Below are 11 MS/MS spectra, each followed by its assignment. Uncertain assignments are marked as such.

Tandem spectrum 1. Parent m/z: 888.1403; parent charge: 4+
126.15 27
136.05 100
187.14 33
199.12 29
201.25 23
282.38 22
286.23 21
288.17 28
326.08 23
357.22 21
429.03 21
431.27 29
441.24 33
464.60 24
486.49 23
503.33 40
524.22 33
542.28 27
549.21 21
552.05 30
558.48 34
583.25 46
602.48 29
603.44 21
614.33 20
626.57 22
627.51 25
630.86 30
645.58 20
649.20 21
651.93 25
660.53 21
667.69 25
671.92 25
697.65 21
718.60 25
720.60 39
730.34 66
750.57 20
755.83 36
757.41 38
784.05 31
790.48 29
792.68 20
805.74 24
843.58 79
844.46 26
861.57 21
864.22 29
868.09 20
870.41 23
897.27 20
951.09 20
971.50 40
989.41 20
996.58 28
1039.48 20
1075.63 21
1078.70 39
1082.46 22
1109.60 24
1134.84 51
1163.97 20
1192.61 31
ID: KGS[Phospho]DDDGGDS[Phospho]PVQDIDTPEVDLYQLQVNTLR
Conf.: fair, 70%
Runners-up: KGSDDDGGDS[Phospho]PVQDIDT[Phospho]PEVDLYQLQVNTLR - speculative, 20%; KGS[Phospho]DDDGGDSPVQDIDT[Phospho]PEVDLYQLQVNTLR - speculative, 10%
Precursor neutral mass: 3548.532 Da
Assigned peaks for the leading candidate: 136.05 is Imm-Y, 843.58 is y7, 730.34 is y6, 1134.84 is y9, 583.25 is b5, 971.50 is y8, 503.33 is y4, 1192.61 is b12-H3PO4, 602.48 is y5, 288.17 is y2, 844.46 is y7 iso1, 718.60 is b14-H3PO4^2+

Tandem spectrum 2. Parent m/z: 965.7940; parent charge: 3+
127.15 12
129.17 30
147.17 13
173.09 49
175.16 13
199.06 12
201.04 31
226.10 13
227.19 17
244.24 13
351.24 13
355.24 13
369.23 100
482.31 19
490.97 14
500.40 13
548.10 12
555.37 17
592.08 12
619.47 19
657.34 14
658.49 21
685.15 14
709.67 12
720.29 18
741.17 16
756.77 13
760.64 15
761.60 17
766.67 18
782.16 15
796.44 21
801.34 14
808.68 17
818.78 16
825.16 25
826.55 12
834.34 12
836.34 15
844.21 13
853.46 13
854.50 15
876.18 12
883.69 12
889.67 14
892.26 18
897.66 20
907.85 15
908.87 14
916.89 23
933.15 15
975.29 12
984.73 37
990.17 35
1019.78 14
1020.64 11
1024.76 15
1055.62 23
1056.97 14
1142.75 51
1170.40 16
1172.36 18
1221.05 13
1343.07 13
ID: TVSS[Phospho]PPTS[Phospho]PRPGSAATVSASTSNIIPPR
Conf.: fair, 70%
Runners-up: TVS[Phospho]SPPTS[Phospho]PRPGSAATVSASTSNIIPPR - speculative, 20%
Precursor neutral mass: 2894.360 Da
Assigned peaks for the leading candidate: 369.23 is y3, 1142.75 is y11, 173.09 is a2, 984.73 is y9, 990.17 is y20^2+, 201.04 is b2, 1055.62 is y10, 796.44 is y7, 897.66 is y8, 482.31 is y4, 1172.36 is y24-H3PO4^2+ or y23^2+, 1170.40 is b10, 1024.76 is y21-H3PO4^2+, 657.34 is b13-H3PO4^2+, 355.24 is y6^2+, 175.16 is y1, 351.24 is y3-H2O, 1221.05 is y24^2+, 709.67 is y6

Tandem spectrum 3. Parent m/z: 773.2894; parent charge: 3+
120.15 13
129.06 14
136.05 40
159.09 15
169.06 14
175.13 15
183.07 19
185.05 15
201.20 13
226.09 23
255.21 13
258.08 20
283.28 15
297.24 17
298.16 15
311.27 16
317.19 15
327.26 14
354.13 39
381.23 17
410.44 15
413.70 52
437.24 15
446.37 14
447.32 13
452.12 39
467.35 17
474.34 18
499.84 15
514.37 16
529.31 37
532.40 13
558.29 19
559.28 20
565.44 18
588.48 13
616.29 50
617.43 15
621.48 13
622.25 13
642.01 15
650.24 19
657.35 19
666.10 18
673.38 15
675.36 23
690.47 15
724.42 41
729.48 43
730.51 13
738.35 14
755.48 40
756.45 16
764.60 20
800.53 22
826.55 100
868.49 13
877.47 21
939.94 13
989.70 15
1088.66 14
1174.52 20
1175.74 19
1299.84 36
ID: S[Phospho]RSS[Phospho]SVGSS[Phospho]SS[Phospho]YPISPAVSR
Conf.: speculative, 15%
Runners-up: S[Phospho]RSSS[Phospho]VGSS[Phospho]SS[Phospho]YPISPAVSR - speculative, 10%; S[Phospho]RSS[Phospho]SVGSSS[Phospho]S[Phospho]YPISPAVSR - speculative, 10%; S[Phospho]RSSS[Phospho]VGSSS[Phospho]S[Phospho]YPISPAVSR - speculative, 5%
Precursor neutral mass: 2316.846 Da
Assigned peaks for the leading candidate: 826.55 is y8, 413.70 is y8^2+, 616.29 is y6, 729.48 is y7, 136.05 is Imm-Y, 529.31 is y5, 226.09 is b2-H3PO4, 617.43 is y6 iso1, 175.13 is y1, 730.51 is y7 iso1, 622.25 is y11^2+

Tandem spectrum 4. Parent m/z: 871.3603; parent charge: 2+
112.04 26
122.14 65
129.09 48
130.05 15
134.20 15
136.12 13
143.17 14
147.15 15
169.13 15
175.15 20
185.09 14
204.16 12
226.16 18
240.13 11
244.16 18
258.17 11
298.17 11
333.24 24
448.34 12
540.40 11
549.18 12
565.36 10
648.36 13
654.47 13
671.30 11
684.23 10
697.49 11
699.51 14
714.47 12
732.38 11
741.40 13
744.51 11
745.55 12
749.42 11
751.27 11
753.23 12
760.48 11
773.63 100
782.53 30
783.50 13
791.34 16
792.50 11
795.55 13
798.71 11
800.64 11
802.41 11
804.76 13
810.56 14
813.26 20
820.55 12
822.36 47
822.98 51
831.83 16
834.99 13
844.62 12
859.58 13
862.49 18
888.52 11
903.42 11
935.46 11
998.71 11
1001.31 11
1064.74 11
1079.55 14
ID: S[Phospho]RTAS[Phospho]GSSVTSLDGTR
Conf.: tentative, 50%
Runners-up: SRT[Phospho]AS[Phospho]GSSVTSLDGTR - speculative, 25%; S[Phospho]RT[Phospho]ASGSSVTSLDGTR - speculative, 15%
Precursor neutral mass: 1740.706 Da
Assigned peaks for the leading candidate: 822.36 is p-H3PO4^2+, 333.24 is y3, 175.15 is y1, 862.49 is p-H2O^2+, 226.16 is b2-H3PO4, 1079.55 is y11, 648.36 is y6, 448.34 is y4 or b9-H3PO4^2+, 732.38 is y7-NH3, 749.42 is y7, 258.17 is y2-H2O, 540.40 is y11^2+, 935.46 is y9, 565.36 is b5-H3PO4

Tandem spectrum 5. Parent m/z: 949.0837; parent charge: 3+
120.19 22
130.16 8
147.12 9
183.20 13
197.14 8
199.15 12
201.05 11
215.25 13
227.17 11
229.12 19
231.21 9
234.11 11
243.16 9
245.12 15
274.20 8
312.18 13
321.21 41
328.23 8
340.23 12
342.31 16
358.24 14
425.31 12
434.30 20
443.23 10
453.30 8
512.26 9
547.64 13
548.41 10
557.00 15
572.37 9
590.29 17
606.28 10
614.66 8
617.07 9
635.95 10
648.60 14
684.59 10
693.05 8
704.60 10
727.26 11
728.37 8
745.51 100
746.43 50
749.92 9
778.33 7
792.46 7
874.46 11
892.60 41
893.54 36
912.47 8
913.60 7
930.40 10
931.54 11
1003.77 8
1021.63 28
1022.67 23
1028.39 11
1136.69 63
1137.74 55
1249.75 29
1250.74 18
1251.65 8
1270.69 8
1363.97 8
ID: ETETFSDS[Phospho]S[Phospho]PIEIIDEFPTLISSK
Conf.: speculative, 30%
Runners-up: ETETFS[Phospho]DSS[Phospho]PIEIIDEFPTLISSK - speculative, 30%; ETET[Phospho]FSDSS[Phospho]PIEIIDEFPTLISSK - speculative, 20%; ETETFS[Phospho]DS[Phospho]SPIEIIDEFPTLISSK - speculative, 5%
Precursor neutral mass: 2844.229 Da
Assigned peaks for the leading candidate: 745.51 is y7, 1136.69 is y10, 1137.74 is y10 iso1, 321.21 is y3, 892.60 is y8, 1249.75 is y11, 1021.63 is y9, 120.19 is Imm-F, 434.30 is y4, 1250.74 is y11 iso1, 590.29 is b5-H2O, 648.60 is y6, 234.11 is y2, 443.23 is b4-H2O, 749.92 is b13-H3PO4^2+, 147.12 is y1, 231.21 is b2, 274.20 is y5^2+, 1003.77 is y9-H2O, 130.16 is y1-NH3, 792.46 is b7-H2O

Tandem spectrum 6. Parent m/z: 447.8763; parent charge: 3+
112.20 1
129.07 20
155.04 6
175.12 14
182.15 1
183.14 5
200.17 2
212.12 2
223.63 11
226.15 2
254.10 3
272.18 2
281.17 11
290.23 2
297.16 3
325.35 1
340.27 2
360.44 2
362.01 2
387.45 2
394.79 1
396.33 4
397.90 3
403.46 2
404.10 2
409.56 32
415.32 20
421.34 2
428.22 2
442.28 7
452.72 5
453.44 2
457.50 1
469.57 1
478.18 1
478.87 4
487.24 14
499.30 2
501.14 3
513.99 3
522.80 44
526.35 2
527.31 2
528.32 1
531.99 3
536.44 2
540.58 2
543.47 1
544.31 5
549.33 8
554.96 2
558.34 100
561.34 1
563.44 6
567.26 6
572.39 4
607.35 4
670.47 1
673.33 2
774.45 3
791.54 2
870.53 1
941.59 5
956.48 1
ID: KAAS[Phospho]LTEDRDR
Conf.: firm, 99%
Theoretical neutral mass: 1340.6086 Da; Intensity explained: 61%; Precursor neutral mass: 1340.607 Da
Assigned peaks: 558.34 is y10-H3PO4^2+, 522.80 is y9-H3PO4^2+, 415.32 is p-H3PO4^3+, 487.24 is y8-H3PO4^2+, 175.12 is y1, 281.17 is y4^2+, 223.63 is y3^2+, 544.31 is y4-NH3, 452.72 is y7^2+, 183.14 is b2-NH3, 396.33 is y6^2+, 607.35 is y10^2+, 254.10 is b3-NH3, 340.27 is b4-H3PO4, 290.23 is y2, 536.44 is y8^2+, 272.18 is y2-H2O, 673.33 is y5-NH3, 791.54 is y6

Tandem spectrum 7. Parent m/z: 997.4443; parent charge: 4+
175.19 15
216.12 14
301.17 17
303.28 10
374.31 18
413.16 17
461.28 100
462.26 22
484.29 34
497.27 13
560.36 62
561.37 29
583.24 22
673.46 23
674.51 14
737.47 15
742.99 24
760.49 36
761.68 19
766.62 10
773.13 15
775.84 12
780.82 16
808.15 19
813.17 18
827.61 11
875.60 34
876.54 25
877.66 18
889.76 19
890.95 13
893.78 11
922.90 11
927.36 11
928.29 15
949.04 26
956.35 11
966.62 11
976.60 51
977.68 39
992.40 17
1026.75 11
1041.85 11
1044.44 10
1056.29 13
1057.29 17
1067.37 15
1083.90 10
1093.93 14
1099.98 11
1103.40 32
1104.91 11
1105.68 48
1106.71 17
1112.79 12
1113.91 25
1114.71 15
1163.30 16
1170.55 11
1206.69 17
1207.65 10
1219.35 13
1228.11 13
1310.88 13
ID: TGGIGDS[Phospho]RPPSFHPHAGGGSQENLDNDTETDSLVSAQR
Conf.: tentative, 40%
Runners-up: TGGIGDSRPPS[Phospho]FHPHAGGGSQENLDNDTETDSLVSAQR - speculative, 35%; TGGIGDSRPPSFHPHAGGGS[Phospho]QENLDNDTETDSLVSAQR - speculative, 20%
Precursor neutral mass: 3985.748 Da
Assigned peaks for the leading candidate: 461.28 is y4, 560.36 is y5, 976.60 is y9, 1105.68 is y10, 977.68 is y9 iso1, 760.49 is y7, 875.60 is y8, 561.37 is y5 iso1, 673.46 is y6, 462.26 is y4 iso1, 889.76 is b26^3+ or y16^2+, 761.68 is y7 iso1, 374.31 is y3, 1106.71 is y10 iso1, 1206.69 is y11, 175.19 is y1, 216.12 is b3, 1219.35 is b24^2+, 827.61 is b17-H3PO4^2+, 303.28 is y2, 1207.65 is y11 iso1

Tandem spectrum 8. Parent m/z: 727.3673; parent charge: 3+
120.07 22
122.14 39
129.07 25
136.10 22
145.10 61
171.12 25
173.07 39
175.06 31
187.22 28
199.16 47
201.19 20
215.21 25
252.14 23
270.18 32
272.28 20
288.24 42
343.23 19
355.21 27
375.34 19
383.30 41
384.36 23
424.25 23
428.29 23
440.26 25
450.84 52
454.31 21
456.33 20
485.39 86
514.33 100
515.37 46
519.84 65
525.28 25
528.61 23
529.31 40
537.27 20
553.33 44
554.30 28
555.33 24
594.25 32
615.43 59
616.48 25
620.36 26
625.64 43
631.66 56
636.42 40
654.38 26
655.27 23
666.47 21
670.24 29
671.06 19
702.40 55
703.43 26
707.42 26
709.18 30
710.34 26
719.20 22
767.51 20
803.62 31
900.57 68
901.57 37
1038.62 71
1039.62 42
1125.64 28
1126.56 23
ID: TAPTALGITLSSS[Phospho]PTSTPELR
Conf.: fair, 70%
Runners-up: TAPTALGITLSS[Phospho]SPTSTPELR - speculative, 15%; TAPTALGITLS[Phospho]SSPTSTPELR - speculative, 10%
Precursor neutral mass: 2179.080 Da
Assigned peaks for the leading candidate: 514.33 is y4, 485.39 is y9-H3PO4^2+, 900.57 is y8, 145.10 is a2, 615.43 is y5, 702.40 is y6, 450.84 is y8^2+, 515.37 is y4 iso1, 288.24 is y2, 173.07 is b2, 901.57 is y8 iso1, 270.18 is b3, 803.62 is y7, 175.06 is y1, 703.43 is y6 iso1, 707.42 is b8-H2O, 616.48 is y5 iso1, 252.14 is b3-H2O, 424.25 is b5-H2O, 537.27 is b6-H2O, 343.23 is a4

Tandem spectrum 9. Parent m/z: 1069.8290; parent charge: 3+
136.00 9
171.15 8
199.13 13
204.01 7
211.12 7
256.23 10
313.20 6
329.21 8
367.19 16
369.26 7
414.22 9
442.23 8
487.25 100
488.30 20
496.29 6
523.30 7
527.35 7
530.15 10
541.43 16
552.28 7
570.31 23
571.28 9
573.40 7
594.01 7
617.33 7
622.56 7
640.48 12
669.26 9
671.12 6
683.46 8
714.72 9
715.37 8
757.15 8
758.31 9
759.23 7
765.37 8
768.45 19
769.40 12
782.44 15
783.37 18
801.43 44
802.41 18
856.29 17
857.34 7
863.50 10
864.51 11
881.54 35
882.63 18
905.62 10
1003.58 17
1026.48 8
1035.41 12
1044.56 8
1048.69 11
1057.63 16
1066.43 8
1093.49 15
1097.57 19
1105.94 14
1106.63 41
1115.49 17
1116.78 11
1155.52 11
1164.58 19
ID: VVLGDGVQLPPGDYSTT[Phospho]PGGTLFSTT[Phospho]PGGTR
Conf.: tentative, 40%
Runners-up: VVLGDGVQLPPGDYS[Phospho]TTPGGTLFSTT[Phospho]PGGTR - speculative, 25%; VVLGDGVQLPPGDYST[Phospho]TPGGTLFSTT[Phospho]PGGTR - speculative, 20%
Precursor neutral mass: 3206.465 Da
Assigned peaks for the leading candidate: 487.25 is y5, 1106.63 is y21-H2O^2+, 881.54 is b9, 570.31 is y6-H3PO4, 488.30 is y5 iso1, 768.45 is b8, 882.63 is b9 iso1, 856.29 is y8, 1003.58 is y9, 1057.63 is b11-H2O, 541.43 is b6, 199.13 is b2, 640.48 is b7, 1116.78 is y10, 864.51 is b9-NH3, 863.50 is b9-H2O, 571.28 is y6-H3PO4 iso1, 136.00 is Imm-Y, 758.31 is y8-H3PO4, 171.15 is a2, 617.33 is y13-H3PO4^2+, 369.26 is b4, 622.56 is b7-H2O, 857.34 is y8 iso1, 523.30 is b6-H2O

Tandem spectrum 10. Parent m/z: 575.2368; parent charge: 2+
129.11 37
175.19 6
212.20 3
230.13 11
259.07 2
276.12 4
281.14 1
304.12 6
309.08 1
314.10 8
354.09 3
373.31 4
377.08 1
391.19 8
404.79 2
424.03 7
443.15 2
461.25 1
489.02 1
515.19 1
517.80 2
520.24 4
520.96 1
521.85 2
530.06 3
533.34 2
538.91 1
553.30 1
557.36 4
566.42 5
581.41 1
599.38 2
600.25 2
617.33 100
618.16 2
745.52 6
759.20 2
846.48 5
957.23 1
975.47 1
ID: GATNS[Phospho]PHTER
Conf.: good, 90%
Theoretical neutral mass: 1148.4612 Da; Intensity explained: 32%; Precursor neutral mass: 1148.459 Da
Assigned peaks: 129.11 is b2, 230.13 is b3, 304.12 is y2, 175.19 is y1, 745.52 is b7, 846.48 is b8, 566.42 is p-H2O^2+, 373.31 is b7^2+, 212.20 is b3-H2O

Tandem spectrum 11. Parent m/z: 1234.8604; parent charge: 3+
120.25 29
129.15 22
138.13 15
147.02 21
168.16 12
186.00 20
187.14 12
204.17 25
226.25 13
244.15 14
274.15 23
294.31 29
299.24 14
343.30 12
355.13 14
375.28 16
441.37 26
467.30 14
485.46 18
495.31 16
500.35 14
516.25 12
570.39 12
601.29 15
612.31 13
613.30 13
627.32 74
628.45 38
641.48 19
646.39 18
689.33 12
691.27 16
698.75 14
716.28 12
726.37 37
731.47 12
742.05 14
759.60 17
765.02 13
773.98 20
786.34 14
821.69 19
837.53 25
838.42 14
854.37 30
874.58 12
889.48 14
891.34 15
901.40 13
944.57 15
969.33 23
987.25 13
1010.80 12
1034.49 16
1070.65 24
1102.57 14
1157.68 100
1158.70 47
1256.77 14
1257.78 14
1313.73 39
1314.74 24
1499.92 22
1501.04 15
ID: TDADS[Phospho]ESDNSDNNTIFVQGLGEGVSTDQVGEFFK
Conf.: speculative, 35%
Runners-up: TDADSESDNS[Phospho]DNNTIFVQGLGEGVSTDQVGEFFK - speculative, 25%; TDADSESDNSDNNT[Phospho]IFVQGLGEGVSTDQVGEFFK - speculative, 15%; T[Phospho]DADSESDNSDNNTIFVQGLGEGVSTDQVGEFFK - speculative, 10%
Precursor neutral mass: 3701.559 Da
Assigned peaks for the leading candidate: 1157.68 is y10, 627.32 is y5, 1158.70 is y10 iso1, 1313.73 is y12, 628.45 is y5 iso1, 726.37 is y6, 854.37 is y7, 120.25 is Imm-F, 294.31 is y2, 441.37 is y3, 837.53 is y7-NH3, 1070.65 is y9, 1314.74 is y12 iso1, 969.33 is y8, 129.15 is y1-H2O, 1499.92 is y14, 147.02 is y1, 485.46 is y8^2+, 375.28 is a4, 944.57 is b17-H2O^2+, 1501.04 is y14 iso1, 601.29 is b6-H3PO4, 838.42 is y7-NH3 iso1, 786.34 is b7, 1102.57 is b20^2+ or b10, 1256.77 is y11, 901.40 is b8, 570.39 is y4

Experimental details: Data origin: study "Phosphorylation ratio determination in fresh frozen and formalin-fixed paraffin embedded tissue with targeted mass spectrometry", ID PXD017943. Species sampled: Homo sapiens. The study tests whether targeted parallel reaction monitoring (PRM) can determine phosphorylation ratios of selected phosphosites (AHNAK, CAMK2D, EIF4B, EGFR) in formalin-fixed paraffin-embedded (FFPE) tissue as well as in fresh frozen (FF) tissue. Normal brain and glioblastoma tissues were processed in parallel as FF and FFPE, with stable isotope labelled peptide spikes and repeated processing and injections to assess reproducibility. Acquisition instrument: Orbitrap Fusion Lumos. Low-resolution MS/MS; allow 0.5 m/z on fragment masses.